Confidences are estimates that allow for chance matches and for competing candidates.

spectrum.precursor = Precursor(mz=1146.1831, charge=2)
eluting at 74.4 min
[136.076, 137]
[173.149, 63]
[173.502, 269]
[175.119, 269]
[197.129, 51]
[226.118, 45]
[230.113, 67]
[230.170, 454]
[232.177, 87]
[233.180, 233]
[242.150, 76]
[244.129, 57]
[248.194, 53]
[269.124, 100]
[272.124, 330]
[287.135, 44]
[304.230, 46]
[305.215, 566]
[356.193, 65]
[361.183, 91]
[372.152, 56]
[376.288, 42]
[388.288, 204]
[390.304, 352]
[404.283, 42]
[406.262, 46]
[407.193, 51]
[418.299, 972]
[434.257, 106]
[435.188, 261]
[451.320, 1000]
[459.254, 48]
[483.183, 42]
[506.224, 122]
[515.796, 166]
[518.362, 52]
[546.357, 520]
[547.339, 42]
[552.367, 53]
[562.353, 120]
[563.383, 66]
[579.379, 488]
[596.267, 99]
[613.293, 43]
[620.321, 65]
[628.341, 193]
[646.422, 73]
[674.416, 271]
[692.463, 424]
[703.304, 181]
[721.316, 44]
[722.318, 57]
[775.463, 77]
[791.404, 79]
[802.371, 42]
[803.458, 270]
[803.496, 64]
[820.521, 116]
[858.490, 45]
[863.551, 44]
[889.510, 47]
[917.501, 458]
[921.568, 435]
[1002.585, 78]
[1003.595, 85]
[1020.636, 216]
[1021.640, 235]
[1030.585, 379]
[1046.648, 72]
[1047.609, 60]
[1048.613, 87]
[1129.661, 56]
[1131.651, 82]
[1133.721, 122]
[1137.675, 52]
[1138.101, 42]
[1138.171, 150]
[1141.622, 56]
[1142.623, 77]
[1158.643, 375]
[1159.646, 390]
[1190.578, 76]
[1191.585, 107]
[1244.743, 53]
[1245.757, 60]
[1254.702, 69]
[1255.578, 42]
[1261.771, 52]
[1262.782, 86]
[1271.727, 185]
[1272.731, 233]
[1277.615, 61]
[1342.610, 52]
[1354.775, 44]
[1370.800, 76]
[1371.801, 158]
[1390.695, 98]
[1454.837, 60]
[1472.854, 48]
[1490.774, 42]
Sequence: (+304.21)-LQQENLQIVTQLQK(+304.21)
Reliability: near certain, 99%
Molecular formula: C89[13C]14H177N23[15N]4O30
Share of listed intensity explained: 61%
Bond coverage: 13 of 13
Source protein: Serine/threonine-protein kinase Nek9 (Nek9, A0A8I6AQL7)
Position in protein: 913-926
Observed mass: 2290.352 Da
Residues the ladder does not order: none
Ions assigned:
- int(TQ), 230.113
- int(LQ), 242.150
- whole tag, 305.215
- int(NLQ), 356.193
- int(QEN), 372.152
- a1, 390.304
- b1, 418.299
- y1, 451.320
- a2, 518.362
- b2, 546.357
- y2-17, 562.353
- y2, 579.379
- a3, 646.422
- b3, 674.416
- y3, 692.463
- a4, 775.463
- b4, 803.458
- y4-17, 803.496
- y4, 820.521
- a5, 889.510
- b5, 917.501
- y5, 921.568
- a6, 1002.585
- a6 13C, 1003.595
- y6, 1020.636
- y6 13C, 1021.640
- b6, 1030.585
- y7, 1133.721
- prec-17^2, 1137.675
- b7-17, 1141.622
- b7-17 13C, 1142.623
- b7, 1158.643
- b7 13C, 1159.646
- y8-17, 1244.743
- b8-17, 1254.702
- y8, 1261.771
- b8, 1271.727
- b8 13C, 1272.731
- b9, 1370.800

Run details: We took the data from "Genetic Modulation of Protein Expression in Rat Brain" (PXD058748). The sample analysed here came from Rattus norvegicus. The sample: material: whole brain. Peptides were generated by digestion with trypsin. The instrument in this experiment was Orbitrap Fusion; ions were fragmented by HCD.